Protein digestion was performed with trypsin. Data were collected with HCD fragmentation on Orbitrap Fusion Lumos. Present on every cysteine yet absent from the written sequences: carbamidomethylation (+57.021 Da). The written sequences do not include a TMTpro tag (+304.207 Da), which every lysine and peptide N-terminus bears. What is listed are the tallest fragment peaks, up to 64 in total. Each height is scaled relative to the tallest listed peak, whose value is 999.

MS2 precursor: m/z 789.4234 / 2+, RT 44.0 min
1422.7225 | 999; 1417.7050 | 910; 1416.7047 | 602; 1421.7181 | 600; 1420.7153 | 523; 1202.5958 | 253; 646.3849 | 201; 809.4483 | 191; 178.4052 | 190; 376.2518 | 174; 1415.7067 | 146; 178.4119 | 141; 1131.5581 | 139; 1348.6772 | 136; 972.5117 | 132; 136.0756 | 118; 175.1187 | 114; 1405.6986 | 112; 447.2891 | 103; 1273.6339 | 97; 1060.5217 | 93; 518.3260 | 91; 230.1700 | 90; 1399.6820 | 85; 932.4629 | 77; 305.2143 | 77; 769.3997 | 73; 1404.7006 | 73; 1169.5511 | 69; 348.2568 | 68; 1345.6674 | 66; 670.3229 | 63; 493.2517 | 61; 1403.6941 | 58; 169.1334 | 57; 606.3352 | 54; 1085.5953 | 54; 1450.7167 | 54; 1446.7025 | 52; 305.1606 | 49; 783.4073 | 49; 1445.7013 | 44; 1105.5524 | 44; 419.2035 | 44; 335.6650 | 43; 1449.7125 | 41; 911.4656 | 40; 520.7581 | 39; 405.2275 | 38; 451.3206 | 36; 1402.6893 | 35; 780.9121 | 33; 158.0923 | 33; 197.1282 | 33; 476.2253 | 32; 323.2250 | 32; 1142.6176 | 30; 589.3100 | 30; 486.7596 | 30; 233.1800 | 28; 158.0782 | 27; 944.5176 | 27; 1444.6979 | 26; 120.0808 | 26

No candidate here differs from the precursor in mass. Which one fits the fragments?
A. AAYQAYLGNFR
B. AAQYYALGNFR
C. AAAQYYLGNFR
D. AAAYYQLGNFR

Candidate C: AAAQYYLGNFR. In terms of matched b and y ions, the counts are 12 for A, 10 for B, 16 for C and 12 for D.

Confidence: very high
Identified fragments:
m/z 175.12: y1
m/z 493.25: y4
m/z 606.34: y5
m/z 769.40: y6
m/z 932.46: y7
m/z 1060.52: y8
m/z 1131.56: y9
m/z 1202.60: y10
m/z 376.25: b1
m/z 447.29: b2
m/z 518.33: b3
m/z 646.38: b4
m/z 809.45: b5
m/z 972.51: b6
m/z 1085.60: b7
m/z 1142.62: b8
m/z 158.09: y1-NH3
m/z 305.16: y2-NH3
m/z 419.20: y3-NH3
m/z 476.23: y4-NH3
m/z 589.31: y5-NH3
m/z 348.26: a1
m/z 944.52: a6
m/z 780.91: parent-NH3^2+
m/z 120.08: imm(F)
m/z 136.08: imm(Y)
m/z 305.21: cleaved tag